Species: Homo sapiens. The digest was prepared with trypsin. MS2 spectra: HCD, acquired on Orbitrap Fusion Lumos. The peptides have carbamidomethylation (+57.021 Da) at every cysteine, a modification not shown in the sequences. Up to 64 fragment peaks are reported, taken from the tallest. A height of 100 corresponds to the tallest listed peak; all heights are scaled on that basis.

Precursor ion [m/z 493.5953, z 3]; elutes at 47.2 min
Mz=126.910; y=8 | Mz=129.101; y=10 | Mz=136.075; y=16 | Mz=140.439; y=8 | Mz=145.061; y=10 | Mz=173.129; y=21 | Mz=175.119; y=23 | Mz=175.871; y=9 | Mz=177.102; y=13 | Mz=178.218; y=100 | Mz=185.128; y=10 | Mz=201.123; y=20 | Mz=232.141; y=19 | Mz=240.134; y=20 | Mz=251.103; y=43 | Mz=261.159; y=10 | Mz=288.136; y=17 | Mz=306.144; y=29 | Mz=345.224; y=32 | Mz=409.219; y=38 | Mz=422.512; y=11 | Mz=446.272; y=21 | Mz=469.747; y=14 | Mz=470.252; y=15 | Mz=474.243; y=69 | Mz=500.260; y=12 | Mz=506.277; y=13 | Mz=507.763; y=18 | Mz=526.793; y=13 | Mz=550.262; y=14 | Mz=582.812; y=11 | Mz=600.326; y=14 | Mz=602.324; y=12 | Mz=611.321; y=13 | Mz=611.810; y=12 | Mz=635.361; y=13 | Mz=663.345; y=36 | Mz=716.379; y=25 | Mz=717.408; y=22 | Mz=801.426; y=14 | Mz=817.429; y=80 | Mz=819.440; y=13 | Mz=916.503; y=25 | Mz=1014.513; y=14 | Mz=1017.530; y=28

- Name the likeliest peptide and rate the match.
  GSLGFTVTK(gg)GNQR
Probability: 99%

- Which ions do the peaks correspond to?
  b2 at 145.061; y1 at 175.119; b3-H2O at 240.134; internal-GFT-H2O at 288.136; internal-GFT at 306.144; y6^2 at 409.219; y4 at 474.243; y9^2 at 582.812; y10-H2O^2 at 602.324; y10^2 at 611.321; y5 at 716.379; y6 at 817.429; y7 at 916.503; y8 at 1017.530

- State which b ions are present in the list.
  b2.

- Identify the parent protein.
  Tyrosine-protein phosphatase non-receptor type 13 (PTPN13, Q12923), residues 1797 to 1809.

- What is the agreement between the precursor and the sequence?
  By calculation the m/z is 493.5952, which means an error of +0.2 ppm.